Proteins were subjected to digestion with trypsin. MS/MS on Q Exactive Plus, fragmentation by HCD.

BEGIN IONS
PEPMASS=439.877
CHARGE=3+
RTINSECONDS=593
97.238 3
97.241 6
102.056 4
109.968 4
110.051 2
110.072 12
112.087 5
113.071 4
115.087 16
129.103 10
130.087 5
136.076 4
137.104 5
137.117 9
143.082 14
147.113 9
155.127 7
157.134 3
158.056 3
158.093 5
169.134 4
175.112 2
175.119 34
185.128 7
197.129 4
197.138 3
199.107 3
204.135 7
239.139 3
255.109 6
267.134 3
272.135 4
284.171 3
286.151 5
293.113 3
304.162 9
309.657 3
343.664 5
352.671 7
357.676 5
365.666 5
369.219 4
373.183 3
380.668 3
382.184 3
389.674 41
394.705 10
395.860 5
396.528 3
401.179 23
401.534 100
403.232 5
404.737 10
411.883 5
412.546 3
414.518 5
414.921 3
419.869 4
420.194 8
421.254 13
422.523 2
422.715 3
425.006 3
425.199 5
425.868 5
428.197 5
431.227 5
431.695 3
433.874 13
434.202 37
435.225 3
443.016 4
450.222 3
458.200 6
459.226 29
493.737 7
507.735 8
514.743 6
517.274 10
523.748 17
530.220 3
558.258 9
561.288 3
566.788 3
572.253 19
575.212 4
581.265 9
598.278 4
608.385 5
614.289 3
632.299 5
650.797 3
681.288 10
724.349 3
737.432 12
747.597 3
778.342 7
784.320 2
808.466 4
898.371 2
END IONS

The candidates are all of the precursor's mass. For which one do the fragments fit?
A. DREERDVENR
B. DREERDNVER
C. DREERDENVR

B.

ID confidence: very high
Assignments: 401.53 y9^3+; 434.20 prec-17^3+; 175.12 y1; 459.23 y7^2+; 401.18 b3; 572.25 b9^2+; 523.75 y8^2+; 433.87 prec-18^3+; 394.71 y6^2+; 517.27 y4; 304.16 y2; 507.74 b8^2+; 255.11 b2-17; 514.74 y8-18^2+; 458.20 b7^2+; 343.66 b5^2+; 403.23 y3; 112.09 imm(R-17); 286.15 y2-18; 158.09 y1-17; 632.30 y5; 272.14 b2; 102.06 imm(E); 530.22 b4; 373.18 a3; 450.22 y7-18^2+; 614.29 y5-18; 784.32 b6-17; 898.37 b7-17